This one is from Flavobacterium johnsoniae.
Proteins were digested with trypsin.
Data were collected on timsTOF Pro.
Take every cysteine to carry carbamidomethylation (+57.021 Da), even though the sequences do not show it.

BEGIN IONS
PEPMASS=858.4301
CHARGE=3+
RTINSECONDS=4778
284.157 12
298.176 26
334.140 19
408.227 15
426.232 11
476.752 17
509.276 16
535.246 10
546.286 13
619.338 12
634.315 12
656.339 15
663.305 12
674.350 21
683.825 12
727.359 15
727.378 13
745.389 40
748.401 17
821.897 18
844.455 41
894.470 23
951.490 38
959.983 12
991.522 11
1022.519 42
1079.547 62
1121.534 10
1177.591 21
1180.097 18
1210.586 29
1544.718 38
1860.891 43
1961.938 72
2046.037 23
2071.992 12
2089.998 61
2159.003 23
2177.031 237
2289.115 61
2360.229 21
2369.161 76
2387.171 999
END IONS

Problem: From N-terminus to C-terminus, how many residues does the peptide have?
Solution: Number of residues: 24.

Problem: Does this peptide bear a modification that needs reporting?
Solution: No reportable modification.

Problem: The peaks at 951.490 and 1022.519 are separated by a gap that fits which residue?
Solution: A gap of 71.029 fits alanine (A), residue mass 71.037.

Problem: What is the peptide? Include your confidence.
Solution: SVPLSQTFAVFADMGAGFQTQKDK (high, 99%)

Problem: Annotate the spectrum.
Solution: 619.338 [y(5)], 894.470 [y(7)], 951.490 [y(8)], 1022.519 [y(9)], 1079.547 [y(10)], 1210.586 [y(11)], 663.305 [y(12)^2], 821.897 [y(15)^2], 1860.891 [y(17)], 1961.938 [y(18)], 2089.998 [y(19)], 2177.031 [y(20)], 2387.171 [y(22)], 284.157 [b(3)], 2071.992 [y(19)-H2O], 2159.003 [y(20)-H2O], 2369.161 [y(22)-H2O], 298.176 [internal PLS], 334.140 [internal FAD], 426.232 [internal PLSQ], 674.350 [internal PLSQTF]

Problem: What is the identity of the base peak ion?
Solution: The annotation at m/z 2387.171 is y(22), which stands for the last 22 residues (PLSQTFAVFADMGAGFQTQKDK), charge 1+.

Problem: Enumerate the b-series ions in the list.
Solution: b3.

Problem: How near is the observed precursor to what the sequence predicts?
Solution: theoretical_mz=858.4283; error=+2.1 ppm.